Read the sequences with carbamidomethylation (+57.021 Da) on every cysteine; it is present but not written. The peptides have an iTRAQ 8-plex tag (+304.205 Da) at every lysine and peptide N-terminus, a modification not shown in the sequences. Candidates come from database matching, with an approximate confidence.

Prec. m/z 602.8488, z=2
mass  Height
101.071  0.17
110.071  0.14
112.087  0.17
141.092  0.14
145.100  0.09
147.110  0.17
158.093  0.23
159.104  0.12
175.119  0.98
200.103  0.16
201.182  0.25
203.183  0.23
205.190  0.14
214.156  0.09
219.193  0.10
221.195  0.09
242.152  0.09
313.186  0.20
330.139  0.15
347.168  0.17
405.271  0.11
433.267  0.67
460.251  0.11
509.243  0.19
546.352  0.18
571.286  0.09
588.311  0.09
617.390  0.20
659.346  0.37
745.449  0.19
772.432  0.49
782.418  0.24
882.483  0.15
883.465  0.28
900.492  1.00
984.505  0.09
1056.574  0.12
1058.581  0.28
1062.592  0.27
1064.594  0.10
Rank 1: QLAQIGDR - 99%
Molecular formula: C44[13C]7H89N16[15N]O16
Calculated monoisotopic mass: 1203.6878 Da
Share of listed intensity explained: 54%
Residues whose order the peaks leave open: G6-D7
Fragment annotation: immonium Q (101.071) | immonium R-NH3 (112.087) | y1-NH3+ (158.093) | y1+ (175.119) | internal-AQ (200.103) | internal-QI-CO (214.156) | internal-QI (242.152) | internal-LAQ (313.186) | y3-NH3+ (330.139) | y3+ (347.168) | a1+ (405.271) | b1+ (433.267) | y4+ (460.251) | b2+ (546.352) | y5-NH3+ (571.286) | y5+ (588.311) | b3+ (617.390) | y6+ (659.346) | b4+ (745.449) | y7+ (772.432)

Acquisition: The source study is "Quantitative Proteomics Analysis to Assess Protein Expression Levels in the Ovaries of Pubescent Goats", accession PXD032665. Sample from Capra hircus. The sample: strain: Anhui white goat; material: ovary; itraq mix: prepubertal and pubertal ovaries. Protein digestion was performed with trypsin. The mass spectrometer used for acquisition was Q Exactive HF.